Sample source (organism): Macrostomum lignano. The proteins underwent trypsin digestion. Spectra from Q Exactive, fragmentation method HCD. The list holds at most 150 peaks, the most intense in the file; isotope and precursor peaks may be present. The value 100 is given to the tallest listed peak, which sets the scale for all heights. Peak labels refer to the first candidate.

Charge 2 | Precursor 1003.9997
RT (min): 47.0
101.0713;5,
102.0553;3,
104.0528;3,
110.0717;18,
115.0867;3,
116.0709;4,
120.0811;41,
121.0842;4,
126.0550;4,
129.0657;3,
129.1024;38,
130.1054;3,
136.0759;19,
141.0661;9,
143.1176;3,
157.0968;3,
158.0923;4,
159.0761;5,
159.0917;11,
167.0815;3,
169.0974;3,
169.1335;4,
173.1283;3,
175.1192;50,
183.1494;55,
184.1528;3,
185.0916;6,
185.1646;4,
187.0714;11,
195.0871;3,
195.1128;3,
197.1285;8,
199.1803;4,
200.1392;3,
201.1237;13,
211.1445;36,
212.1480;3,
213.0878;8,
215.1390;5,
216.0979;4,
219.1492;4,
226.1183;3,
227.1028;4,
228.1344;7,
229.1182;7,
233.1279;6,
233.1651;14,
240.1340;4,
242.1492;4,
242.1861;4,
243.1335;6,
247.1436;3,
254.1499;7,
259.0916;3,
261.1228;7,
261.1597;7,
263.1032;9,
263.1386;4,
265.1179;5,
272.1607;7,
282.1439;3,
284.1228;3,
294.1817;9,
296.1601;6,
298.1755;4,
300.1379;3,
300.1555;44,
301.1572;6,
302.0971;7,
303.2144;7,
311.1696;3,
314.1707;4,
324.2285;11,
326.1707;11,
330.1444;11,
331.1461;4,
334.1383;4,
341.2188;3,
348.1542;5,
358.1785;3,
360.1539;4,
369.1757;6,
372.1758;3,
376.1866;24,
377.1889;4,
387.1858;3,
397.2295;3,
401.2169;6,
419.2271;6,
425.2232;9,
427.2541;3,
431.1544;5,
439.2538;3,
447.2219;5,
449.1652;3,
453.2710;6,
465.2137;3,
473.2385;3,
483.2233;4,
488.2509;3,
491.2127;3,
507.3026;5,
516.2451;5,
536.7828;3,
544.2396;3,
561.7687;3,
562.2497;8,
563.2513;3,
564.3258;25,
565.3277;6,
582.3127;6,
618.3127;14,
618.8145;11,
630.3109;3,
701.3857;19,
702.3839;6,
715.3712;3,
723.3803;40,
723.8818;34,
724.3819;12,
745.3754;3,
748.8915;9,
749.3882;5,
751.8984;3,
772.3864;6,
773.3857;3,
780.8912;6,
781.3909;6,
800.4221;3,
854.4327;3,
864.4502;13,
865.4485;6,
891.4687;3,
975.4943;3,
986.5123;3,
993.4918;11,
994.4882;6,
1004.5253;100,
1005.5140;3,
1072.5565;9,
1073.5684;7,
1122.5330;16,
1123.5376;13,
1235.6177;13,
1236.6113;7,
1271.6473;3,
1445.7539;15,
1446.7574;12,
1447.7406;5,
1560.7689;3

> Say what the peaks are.
- y1 +R, 175.1192
- y2 +K, 303.2144
- y4 +GF, 507.3026
- y5 +G, 564.3258
- y6 +H, 701.3857
- y7 +Y, 864.4502
- y8 +E, 993.4918
- y9 +E, 1122.5330
- y9++, 561.7687
- y10 +I, 1235.6177
- y10++, 618.3127
- y12 +PI, 1445.7539
- y12++, 723.3803
- y13 +D, 1560.7689
- y13++, 780.8912
- y14++ +F, 854.4327
- b2 +AD, 187.0714
- b3 +L, 300.1555
- b4 +F, 447.2219
- b5 +D, 562.2497
- b7 +PI, 772.3864
- y1-NH3, 158.0923
- b3-H2O, 282.1439
- b5-H2O, 544.2396
- a2, 159.0761
- a3, 272.1607
- a4, 419.2271
- PI-CO internal, 183.1494
- DP-CO internal, 185.0916
- HG internal, 195.0871
- DL-CO internal, 201.1237
- PI internal, 211.1445
- DP internal, 213.0878
- IE-CO internal, 215.1390
- DL internal, 229.1182
- LF-CO internal, 233.1651
- IE internal, 243.1335
- EE internal, 259.0916
- LF internal, 261.1597
- FD internal, 263.1032
- PII internal, 324.2285
- DPI internal, 326.1707
- FDP internal, 360.1539
- IEE internal, 372.1758
- DLF internal, 376.1866
- DPII internal, 439.2538
- PIIE internal, 453.2710
- LFDP internal, 473.2385
- DLFD internal, 491.2127
- PIIEE internal, 582.3127
- PIIEEY internal, 745.3754
- imm(E), 102.0553
- imm(H), 110.0717
- imm(F), 120.0811
- imm(Y), 136.0759
- imm(F) isotope, 121.0842
- PI-CO internal isotope, 184.1528
- PI internal isotope, 212.1480
- b3 isotope, 301.1572
- DLF internal isotope, 377.1889
- b5 isotope, 563.2513
- y5 isotope, 565.3277
- y10++ isotope, 618.8145
- y6 isotope, 702.3839
- y12++ isotope, 723.8818
- y12++ 2nd isotope, 724.3819
- b7 isotope, 773.3857
- y13++ isotope, 781.3909
- y7 isotope, 865.4485
- y8 isotope, 994.4882
- y9 isotope, 1123.5376
- y10 isotope, 1236.6113
- y12 isotope, 1446.7574

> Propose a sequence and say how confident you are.
ADLFDPIIEEYHGGFKR 99%

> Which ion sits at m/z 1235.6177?
The annotation at m/z 1235.6177 is y10, which stands for the last 10 residues (IEEYHGGFKR), charge 1+.

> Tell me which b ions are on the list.
b2, b3, b4, b5 and b7.

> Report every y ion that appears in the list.
y1, y2, y4, y5, y6, y7, y8, y9, y10, y12, y13 and y14.